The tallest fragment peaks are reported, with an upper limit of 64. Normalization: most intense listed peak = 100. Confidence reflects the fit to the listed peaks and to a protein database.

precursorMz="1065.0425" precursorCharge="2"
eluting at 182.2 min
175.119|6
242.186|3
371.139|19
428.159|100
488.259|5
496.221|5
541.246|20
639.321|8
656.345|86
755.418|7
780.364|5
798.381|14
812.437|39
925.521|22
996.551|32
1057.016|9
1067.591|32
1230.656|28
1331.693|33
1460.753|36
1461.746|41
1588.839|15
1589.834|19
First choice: C[+57.0215]LN[-17.0265]GLKETYAALGVPAGNAAR (prob. 0.75)
Precursor neutral mass: 2128.070 Da
Annotated peaks: 175.119 -> y1 | 242.186 -> internal LK | 371.139 -> b3 | 428.159 -> b4 | 488.259 -> y5 | 541.246 -> b5 | 639.321 -> y7-NH3 | 656.345 -> y7 | 755.418 -> y8 | 780.364 -> b7-H2O | 798.381 -> b7 | 812.437 -> y9 | 925.521 -> y10 | 996.551 -> y11 | 1067.591 -> y12 | 1230.656 -> y13 | 1331.693 -> y14 | 1460.753 -> y15 | 1461.746 -> y15 M+1 | 1588.839 -> y16 | 1589.834 -> y16 M+1

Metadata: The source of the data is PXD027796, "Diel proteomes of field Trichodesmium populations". Hand-picked colonies rinsed in filtered seawater, collected on 0.2 µm filters and flash frozen; SDS protein extraction, tube-gel trypsin digestion; 4 h C18 nanoLC gradient on a Q Exactive HF, MS1 m/z 380-1280, data-dependent acquisition. Conditions of this sample: organism: Trichodesmium; material: colonies of mixed morphology; setting: open ocean surface, subtropical Atlantic; extract: SDS protein extract, tryptic digest. The digesting enzyme was trypsin. What were the spectra measured on? Q Exactive HF.